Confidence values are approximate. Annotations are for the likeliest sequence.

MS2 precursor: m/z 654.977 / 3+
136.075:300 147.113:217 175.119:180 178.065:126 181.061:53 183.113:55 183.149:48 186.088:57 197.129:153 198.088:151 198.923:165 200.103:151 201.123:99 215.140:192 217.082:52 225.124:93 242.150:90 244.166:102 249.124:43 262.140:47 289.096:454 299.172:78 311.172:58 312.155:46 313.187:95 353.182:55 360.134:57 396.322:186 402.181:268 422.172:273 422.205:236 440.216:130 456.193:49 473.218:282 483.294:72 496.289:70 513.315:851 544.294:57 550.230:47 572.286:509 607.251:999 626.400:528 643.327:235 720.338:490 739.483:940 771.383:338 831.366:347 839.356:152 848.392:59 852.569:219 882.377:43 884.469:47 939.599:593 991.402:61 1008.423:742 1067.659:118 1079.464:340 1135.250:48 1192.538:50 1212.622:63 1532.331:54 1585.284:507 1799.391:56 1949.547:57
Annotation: y1 +K 147.113, y2 +D 262.140, y3 +C(+57.02) 422.172, y4 +Q 550.230, y5 +G 607.251, y6 +L 720.338, y7 +Q 848.392, y8 +C(+57.02) 1008.423, y9 +A 1079.464, y10 +L 1192.538, b2 +C(+57.02)Q 289.096, b3 +L 402.181, b4 +A 473.218, b5 +V 572.286, b6 +A 643.327, b7 +Q 771.383, b8 +L 884.469, y7-NH3 831.366, y8-NH3 991.402, b4-NH3 456.193, a5 544.294, int(GQ) 186.088, int(AQ) 200.103, int(QL) 242.150, int(VAQ) 299.172, int(QLA) 313.187, int(AC(+57.02)Q) 360.134
Likeliest peptide: C(+57.02)QLAVAQLAC(+57.02)QLGQC(+57.02)DK
Chance of being right: 0.99
Modified residues: carbamidomethylation on C1, carbamidomethylation on C10 and carbamidomethylation on C15
Calculated mass: 1961.9121 Da
Matched intensity: 48%
Protein: Putative soluble NSF attachment protein (SNAP) (A0A3Q0KGK8)

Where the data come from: Source species: Schistosoma mansoni. The sample: material: esophageal fragment; time: adult, 45 days after mouse infection. The digesting enzyme was trypsin.